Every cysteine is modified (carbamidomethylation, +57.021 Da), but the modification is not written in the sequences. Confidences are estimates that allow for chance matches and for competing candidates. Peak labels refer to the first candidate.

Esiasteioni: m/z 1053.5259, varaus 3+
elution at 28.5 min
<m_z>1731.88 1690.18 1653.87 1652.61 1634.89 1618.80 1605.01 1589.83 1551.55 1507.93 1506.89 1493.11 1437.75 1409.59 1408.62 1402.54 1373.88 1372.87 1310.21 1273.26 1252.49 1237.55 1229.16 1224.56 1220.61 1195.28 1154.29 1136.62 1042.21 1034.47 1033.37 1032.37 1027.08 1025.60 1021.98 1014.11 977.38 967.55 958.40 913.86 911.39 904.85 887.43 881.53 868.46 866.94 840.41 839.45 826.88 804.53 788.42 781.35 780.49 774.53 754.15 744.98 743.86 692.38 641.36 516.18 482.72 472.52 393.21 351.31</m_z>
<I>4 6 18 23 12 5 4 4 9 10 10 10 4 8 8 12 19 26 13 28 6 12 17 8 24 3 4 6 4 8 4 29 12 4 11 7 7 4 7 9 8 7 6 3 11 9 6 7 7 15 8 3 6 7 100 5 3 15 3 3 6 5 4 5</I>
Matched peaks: 754.15 [y14^2] | 1372.87 [y27^2] | 1652.61 [b17] | 804.53 [y15^2] | 1237.55 [y24^2] | 1402.54 [b29-NH3^2 or b29-H2O^2] | 1493.11 [b30^2] | 866.94 [b18-NH3^2 or b18-H2O^2] | 1551.55 [b16] | 911.39 [y8] | 826.88 [b17^2] | 1154.29 [y10] | 967.55 [b20^2]
Peptide candidates: {"SVVESIASPAAPNKEATPPSAENANSSTLYR": "very likely"}
Modifications: none
Formula: C134H216N38O50
Mass error: +1.0 ppm
Matched intensity: 35%
Protein match: Serine/threonine-protein kinase PAK 3 (Pak3, Q62829)
Organism: Rattus norvegicus
Order taken from the database: S1-E4, S5-A7, S8-A16, P18-S20, E22-N23, A24-Y30

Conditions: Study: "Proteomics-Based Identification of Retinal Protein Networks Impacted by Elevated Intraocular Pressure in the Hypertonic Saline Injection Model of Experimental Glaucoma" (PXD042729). Origin (species): Rattus norvegicus. The study asks how elevated intraocular pressure changes the retina proteome in a rat model of glaucoma. Ocular hypertension was induced in male retired breeder Brown Norway rats by hypertonic saline injection into an episcleral vein, and retinae were collected three weeks later. These were compared with normotensive control retinae by label-free shotgun proteomics, with selected proteins verified by targeted PRM. Sample conditions: strain: Brown Norway; material: retina; health: ocular hypertension; treatment: hypertonic saline episcleral vein injection; time: 3 weeks after ocular hypertension. The digestion used trypsin. Data acquired on LTQ Orbitrap Velos. Fragment m/z values are accurate only to about 0.5.